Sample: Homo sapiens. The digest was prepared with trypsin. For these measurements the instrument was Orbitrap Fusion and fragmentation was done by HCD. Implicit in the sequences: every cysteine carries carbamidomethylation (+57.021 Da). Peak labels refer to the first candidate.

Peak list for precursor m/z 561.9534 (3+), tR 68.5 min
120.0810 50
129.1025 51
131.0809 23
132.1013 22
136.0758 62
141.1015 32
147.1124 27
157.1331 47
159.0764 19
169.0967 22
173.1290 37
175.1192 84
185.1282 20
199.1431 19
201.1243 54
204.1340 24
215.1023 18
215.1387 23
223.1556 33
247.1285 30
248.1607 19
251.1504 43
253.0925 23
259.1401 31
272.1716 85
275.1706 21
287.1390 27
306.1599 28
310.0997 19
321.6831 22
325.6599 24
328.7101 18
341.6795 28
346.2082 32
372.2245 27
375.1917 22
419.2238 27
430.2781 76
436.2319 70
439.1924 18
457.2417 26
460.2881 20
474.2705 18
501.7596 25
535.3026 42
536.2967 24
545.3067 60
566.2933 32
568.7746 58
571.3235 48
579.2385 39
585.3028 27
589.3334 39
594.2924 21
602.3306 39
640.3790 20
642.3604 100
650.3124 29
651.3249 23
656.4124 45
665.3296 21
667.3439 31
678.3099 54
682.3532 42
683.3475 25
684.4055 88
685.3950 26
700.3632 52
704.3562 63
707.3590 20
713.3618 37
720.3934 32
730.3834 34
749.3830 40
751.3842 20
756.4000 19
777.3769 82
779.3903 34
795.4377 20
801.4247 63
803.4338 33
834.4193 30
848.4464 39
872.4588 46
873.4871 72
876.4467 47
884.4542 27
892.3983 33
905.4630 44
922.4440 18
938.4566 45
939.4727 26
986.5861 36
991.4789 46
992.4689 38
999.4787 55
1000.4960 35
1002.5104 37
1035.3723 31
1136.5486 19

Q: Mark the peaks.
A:
131.08  a2
136.08  imm(Y)
159.08  b2
175.12  y1
321.68  y6^2+
430.28  y4
545.31  y5
568.77  y10^2+
642.36  y6
756.40  y7
884.45  y8
999.48  y9
1136.55  y10

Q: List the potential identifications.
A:
1. ASIYLHDQNPDAALR | 99%

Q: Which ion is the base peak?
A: The annotation at m/z 642.3604 is y6, which stands for the last 6 residues (PDAALR), charge 1+.

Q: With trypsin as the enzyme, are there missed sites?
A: None were missed.